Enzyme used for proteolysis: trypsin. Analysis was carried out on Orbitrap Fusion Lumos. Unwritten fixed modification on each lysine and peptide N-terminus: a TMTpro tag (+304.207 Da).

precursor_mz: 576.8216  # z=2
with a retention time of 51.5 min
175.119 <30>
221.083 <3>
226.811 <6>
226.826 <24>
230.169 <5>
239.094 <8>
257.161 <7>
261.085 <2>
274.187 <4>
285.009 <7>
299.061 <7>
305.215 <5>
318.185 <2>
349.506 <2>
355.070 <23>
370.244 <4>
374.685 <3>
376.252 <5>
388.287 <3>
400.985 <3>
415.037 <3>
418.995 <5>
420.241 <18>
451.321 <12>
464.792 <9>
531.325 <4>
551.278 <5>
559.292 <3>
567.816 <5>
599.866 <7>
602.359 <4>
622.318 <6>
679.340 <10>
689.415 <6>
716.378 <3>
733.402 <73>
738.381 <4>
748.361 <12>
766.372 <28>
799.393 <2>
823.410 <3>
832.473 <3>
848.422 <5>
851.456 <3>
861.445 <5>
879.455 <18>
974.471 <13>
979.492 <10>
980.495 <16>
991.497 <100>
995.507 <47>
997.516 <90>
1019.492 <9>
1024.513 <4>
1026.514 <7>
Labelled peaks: {"y1": 175.119, "y2-NH3": 257.161, "y2": 274.187, "cleaved tag": 305.215, "y3-NH3": 370.244, "b1": 420.241, "b2": 551.278, "prec-H2O 2+": 567.816, "y5": 602.359, "y6-NH3": 716.378, "y6": 733.402, "a4": 738.381, "b4-H2O": 748.361, "b4": 766.372, "a5": 851.456, "b5-H2O": 861.445, "b5": 879.455}
Assignment: DMNTIVR
Estimated confidence: 0.65
Close rivals: DMNITVR, 0.10